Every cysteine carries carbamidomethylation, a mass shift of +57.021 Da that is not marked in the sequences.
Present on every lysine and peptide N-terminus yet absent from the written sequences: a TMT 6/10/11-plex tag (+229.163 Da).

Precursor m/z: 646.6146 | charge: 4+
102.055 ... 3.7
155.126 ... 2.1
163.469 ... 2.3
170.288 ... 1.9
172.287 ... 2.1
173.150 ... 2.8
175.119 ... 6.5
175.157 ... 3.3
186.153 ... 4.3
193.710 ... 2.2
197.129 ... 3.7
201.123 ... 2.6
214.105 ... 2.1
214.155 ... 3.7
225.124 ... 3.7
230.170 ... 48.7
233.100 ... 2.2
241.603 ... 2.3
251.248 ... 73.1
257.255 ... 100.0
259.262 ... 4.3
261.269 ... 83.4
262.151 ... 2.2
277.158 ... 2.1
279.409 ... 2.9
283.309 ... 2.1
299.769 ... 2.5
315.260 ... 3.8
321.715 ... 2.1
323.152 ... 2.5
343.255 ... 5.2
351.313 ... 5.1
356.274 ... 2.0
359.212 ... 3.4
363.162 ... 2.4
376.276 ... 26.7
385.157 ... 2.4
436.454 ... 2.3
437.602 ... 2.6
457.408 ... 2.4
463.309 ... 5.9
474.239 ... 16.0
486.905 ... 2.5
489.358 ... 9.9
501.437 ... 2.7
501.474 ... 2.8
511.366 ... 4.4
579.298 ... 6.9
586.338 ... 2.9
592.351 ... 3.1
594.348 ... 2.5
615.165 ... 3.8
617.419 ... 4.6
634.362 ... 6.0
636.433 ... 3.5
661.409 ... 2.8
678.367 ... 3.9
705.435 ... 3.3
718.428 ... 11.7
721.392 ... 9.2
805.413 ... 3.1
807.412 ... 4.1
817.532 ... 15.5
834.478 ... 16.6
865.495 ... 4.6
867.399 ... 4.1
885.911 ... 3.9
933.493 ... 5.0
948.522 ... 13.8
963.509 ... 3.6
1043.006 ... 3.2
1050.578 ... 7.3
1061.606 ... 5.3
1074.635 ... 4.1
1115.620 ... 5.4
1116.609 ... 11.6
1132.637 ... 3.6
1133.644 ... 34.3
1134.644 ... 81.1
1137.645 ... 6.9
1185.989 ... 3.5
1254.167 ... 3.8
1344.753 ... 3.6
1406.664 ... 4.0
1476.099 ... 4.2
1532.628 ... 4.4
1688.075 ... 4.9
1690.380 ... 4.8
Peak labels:
E immonium: 102.055
cleaved tag: 230.170
b1: 359.212
y1: 376.276
y3: 634.362
y4: 721.392
y5: 834.478
y6: 963.509
b6-H2O: 1116.609
Proposed sequence: EKMDATEKELSEEK - very strong, 99%
Mods: only the fixed ones
Formula: C100[13C]16H195N21[15N]4O37S
Calculated monoisotopic mass: 2582.4285 Da
Share of listed intensity explained: 16%
Cleavages seen: 6 of 13
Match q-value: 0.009
Residues whose order the peaks leave open: K2-K8

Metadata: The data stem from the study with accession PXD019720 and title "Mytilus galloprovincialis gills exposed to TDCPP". The sample originates from Mytilus galloprovincialis. The sample: run type: fraction series; material: gills; mixed conditions: control, solvent control (acetone) and TDCPP 10 µg/L at 7 and 28 days; extract: high pH reversed-phase peptide fraction; fraction: fraction 3. Digest: trypsin. Spectra from LTQ Orbitrap Elite.